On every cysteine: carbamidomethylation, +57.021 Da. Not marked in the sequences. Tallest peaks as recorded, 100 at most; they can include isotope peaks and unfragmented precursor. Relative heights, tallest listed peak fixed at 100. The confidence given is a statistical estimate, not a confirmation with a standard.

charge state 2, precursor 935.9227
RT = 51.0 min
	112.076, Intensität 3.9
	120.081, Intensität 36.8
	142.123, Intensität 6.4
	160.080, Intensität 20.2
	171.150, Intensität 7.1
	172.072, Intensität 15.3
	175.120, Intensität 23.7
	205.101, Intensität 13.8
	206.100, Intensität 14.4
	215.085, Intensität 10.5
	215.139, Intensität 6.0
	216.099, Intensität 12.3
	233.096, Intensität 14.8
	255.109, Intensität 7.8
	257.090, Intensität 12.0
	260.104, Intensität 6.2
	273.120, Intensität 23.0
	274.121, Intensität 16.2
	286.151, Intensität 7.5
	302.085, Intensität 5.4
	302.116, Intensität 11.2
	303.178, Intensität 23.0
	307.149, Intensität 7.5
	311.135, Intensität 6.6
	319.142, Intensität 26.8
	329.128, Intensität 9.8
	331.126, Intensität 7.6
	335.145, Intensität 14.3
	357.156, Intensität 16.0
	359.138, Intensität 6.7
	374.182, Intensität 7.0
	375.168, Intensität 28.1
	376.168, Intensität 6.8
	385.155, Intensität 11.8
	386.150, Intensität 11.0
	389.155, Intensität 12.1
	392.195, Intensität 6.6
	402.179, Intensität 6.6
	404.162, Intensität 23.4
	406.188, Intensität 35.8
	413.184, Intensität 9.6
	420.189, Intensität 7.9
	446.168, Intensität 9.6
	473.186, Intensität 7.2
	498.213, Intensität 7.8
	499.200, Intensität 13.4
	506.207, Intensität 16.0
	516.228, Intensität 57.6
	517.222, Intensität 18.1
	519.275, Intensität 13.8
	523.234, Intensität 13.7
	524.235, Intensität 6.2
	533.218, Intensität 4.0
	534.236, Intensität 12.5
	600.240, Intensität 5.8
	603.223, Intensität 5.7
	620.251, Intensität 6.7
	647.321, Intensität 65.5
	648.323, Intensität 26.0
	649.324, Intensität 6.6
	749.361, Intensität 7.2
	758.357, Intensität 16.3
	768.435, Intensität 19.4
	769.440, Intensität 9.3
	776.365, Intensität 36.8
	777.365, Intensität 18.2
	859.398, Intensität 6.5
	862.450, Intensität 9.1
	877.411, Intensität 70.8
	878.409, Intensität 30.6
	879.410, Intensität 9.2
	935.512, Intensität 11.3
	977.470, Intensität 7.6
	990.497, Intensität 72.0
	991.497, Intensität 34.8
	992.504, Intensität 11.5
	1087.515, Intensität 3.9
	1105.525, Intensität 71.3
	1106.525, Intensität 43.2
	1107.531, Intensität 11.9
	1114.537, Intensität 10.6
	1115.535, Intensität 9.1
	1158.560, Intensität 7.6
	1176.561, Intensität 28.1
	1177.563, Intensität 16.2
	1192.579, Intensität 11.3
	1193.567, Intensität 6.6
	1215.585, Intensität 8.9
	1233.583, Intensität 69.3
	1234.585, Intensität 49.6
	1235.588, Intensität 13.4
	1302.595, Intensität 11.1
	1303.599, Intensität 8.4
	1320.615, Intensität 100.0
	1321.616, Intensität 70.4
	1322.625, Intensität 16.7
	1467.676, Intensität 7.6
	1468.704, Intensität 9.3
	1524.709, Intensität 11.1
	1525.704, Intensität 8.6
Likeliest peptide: MTNGFSGADLTEICQRA, 98%
Mods: only the fixed ones; Theoretical neutral mass: 1869.8349 Da; Cleavages seen: 12 of 16; From protein: Transitional endoplasmic reticulum ATPase (VCP, P55072)
Peaks accounted for:
y4 534.236
y5 647.321
y6 776.365
y7 877.411
y8 990.497
y9 1105.525
y10 1176.561
y11 1233.583
y12 1320.615
y13 1467.676
y14 1524.709
b2 233.096
b4 404.162
y4-NH3 517.222
y6-H2O 758.357
y7-H2O 859.398
y9-H2O 1087.515
y10-H2O 1158.560
y11-H2O 1215.585
y12-H2O 1302.595
b2-H2O 215.085
b3-H2O 329.128
b4-H2O 386.150
b5-H2O 533.218
b6-H2O 620.251
a2 205.101
a3 319.142
int NG 172.072
int LT 215.139
int TN 216.099
int TNG-H2O 255.109
int TNG 273.120
int IC 274.121
int ICQ 402.179
immonium F 120.081
y5 13C 648.323
y5 13C2 649.324
y6 13C 777.365
y7 13C 878.409
y7 13C2 879.410
y8 13C 991.497
y8 13C2 992.504
y9 13C 1106.525
y9 13C2 1107.531
y10 13C 1177.563
y11 13C 1234.585
y11 13C2 1235.588
y12-H2O 13C 1303.599
y12 13C 1321.616
y12 13C2 1322.625
y14 13C 1525.704

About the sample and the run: Taxon: Homo sapiens. Precursors were fragmented using HCD.